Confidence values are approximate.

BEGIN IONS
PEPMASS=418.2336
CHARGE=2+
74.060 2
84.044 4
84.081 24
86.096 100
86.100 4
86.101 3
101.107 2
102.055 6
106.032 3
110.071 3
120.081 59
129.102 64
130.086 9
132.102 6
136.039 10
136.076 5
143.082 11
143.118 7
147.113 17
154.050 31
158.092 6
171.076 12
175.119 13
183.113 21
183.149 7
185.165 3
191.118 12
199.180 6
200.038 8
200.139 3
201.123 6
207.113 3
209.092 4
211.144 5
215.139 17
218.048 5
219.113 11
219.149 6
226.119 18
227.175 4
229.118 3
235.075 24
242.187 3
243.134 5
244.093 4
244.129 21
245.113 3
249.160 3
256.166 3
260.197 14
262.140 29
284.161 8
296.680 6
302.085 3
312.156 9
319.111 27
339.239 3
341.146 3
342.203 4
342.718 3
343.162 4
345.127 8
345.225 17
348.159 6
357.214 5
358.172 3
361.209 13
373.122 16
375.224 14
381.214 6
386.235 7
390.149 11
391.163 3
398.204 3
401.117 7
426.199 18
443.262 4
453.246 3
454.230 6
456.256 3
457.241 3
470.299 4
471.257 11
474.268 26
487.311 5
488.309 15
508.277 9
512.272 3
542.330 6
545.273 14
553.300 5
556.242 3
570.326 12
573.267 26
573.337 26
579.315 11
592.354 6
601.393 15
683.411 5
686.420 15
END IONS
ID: SM(+15.99)ILDLK [almost certain]
Molecular formula: C36H66N8O12S
Calculated monoisotopic mass: 834.4521 Da
Matched intensity: 32%
Neutral mass: 834.453 Da
Order taken from the database: S1-M2
Fragment matches:
84.081	Imm-K-NH3
86.096	Imm-L/I
101.107	Imm-K
129.102	y1-H2O+
130.086	y1-NH3+
147.113	y1+
171.076	b2-CH4SO+
235.075	b2+
242.187	y2-H2O+
260.197	y2+
284.161	b3-CH4SO+
342.203	ILD internal
348.159	b3+
357.214	y3-H2O+
375.224	y3+
386.235	precursor-CH4SO++
470.299	y4-H2O+
488.309	y4+
512.272	b5-CH4SO+
601.393	y5+

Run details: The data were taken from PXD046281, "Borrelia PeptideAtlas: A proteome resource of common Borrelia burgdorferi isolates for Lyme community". The material is from Borreliella burgdorferi.